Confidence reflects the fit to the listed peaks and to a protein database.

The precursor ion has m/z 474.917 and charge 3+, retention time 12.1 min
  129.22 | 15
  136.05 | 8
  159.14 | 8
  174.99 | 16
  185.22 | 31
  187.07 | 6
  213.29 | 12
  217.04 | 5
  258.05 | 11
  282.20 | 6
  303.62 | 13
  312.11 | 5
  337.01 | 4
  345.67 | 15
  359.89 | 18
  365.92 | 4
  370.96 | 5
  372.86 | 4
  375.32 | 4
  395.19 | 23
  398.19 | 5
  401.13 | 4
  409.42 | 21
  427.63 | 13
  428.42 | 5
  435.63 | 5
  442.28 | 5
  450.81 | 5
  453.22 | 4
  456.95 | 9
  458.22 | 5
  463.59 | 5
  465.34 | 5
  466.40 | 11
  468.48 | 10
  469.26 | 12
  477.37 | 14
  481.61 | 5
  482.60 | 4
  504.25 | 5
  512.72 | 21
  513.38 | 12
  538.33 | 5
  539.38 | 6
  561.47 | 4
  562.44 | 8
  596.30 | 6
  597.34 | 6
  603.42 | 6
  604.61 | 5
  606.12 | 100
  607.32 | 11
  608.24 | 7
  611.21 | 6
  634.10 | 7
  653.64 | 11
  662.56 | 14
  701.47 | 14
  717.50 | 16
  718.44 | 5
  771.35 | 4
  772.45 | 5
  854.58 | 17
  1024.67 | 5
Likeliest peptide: RRGGQYVPYNGR (0.99)
PTMs: none; Elemental formula: C61H95N23O17; Calculated mass: 1421.7276 Da; Explained intensity: 34%; Cleavages seen: 5 of 11; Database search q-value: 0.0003
What each peak is:
| m/z | ion |
|---|---|
| 136.05 | immonium Y |
| 174.99 | y1 |
| 185.22 | b3(2+) |
| 303.62 | y5(2+) |
| 359.89 | b6(2+) or b9(3+) |
| 409.42 | b7(2+) |
| 539.38 | b9(2+) |
| 596.30 | b10(2+) |
| 606.12 | y5 |
| 607.32 | y5+i |

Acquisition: Derived from Methylorubrum extorquens PA1. Recorded for this sample: strain: PA1; material: bacterial cells. Digest: trypsin. Run on Orbitrap Fusion, fragmented with HCD. The fragment scans are low resolution (about ±0.5 m/z).